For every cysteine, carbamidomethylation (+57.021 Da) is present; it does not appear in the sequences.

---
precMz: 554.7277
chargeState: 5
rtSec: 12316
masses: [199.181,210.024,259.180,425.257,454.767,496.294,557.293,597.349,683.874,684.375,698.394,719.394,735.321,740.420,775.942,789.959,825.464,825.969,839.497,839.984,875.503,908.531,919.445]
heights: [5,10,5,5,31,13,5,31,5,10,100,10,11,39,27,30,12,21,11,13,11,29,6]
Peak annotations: 425.257 (y3+) | 496.294 (y4+) | 597.349 (y5+) | 698.394 (y6+) | 908.531 (y8+) | 454.767 (y8++) | 719.394 (b13++) | 775.942 (b14++)
Interpretation: IASLYRLPELSHGILVVPITTALHR - high
PTMs: none
Elemental formula: C128H213N35O33
Explained intensity: 56%
Bond coverage: 7 of 24
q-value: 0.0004
Source protein: Transcription-repair-coupling factor (mfd, Q88KZ1)
Location: 92-116
Organism: Pseudomonas putida
Neutral mass: 2768.602 Da
Residues the ladder does not order: I1-G13, L15-V17, P18-I19, L23-R25

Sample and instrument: Source species: Pseudomonas putida KT2440. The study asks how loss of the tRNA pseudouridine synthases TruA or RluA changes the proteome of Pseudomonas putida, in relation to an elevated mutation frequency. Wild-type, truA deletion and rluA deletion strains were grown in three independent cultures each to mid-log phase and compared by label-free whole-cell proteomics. Cells grown in M9 glucose + casamino acids to mid-log (OD580 ~1.0); whole-cell proteome trypsin digested; label-free LC-MS/MS on Agilent 1200 nanoLC with LTQ Orbitrap XL; MaxQuant/Perseus quantification. Conditions of this sample: strain: PaW85 (KT2440 isogenic); material: whole cells; genotype: wild type; medium: M9 glucose + casamino acids; time: mid-log phase. The proteins underwent trypsin digestion. The instrument in this experiment was LTQ Orbitrap XL.